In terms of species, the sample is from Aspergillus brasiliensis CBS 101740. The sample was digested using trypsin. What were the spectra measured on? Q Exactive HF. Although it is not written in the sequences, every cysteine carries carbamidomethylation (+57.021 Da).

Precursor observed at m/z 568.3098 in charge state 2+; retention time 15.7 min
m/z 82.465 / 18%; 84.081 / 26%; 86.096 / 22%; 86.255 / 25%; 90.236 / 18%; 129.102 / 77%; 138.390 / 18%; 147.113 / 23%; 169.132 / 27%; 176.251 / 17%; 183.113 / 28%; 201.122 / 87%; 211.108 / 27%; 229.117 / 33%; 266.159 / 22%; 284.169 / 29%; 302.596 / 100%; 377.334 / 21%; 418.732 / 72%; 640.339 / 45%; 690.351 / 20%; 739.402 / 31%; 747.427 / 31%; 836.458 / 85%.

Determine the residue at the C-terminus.
K (lysine).

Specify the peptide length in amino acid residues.
It contains 10 residues.

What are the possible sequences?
{"EVAPVLNEHK": "confident, 99%"}

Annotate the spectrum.
201.122 [a2] | 836.458 [y7] | 129.102 [y1-H2O] | 418.732 [y7(2+)] | 640.339 [y5] | 229.117 [b2] | 739.402 [y6] | 284.169 [y2] | 211.108 [b2-H2O] | 84.081 [immonium K-NH3] | 147.113 [y1] | 86.096 [immonium L/I] | 266.159 [y2-H2O] | 690.351 [internal PVLNEH]

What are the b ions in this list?
b2.

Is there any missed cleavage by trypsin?
Missed sites: 0.

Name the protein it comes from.
ATP citrate synthase (ASPBRDRAFT_113999, A0A1L9V0K1), residues 416 to 425.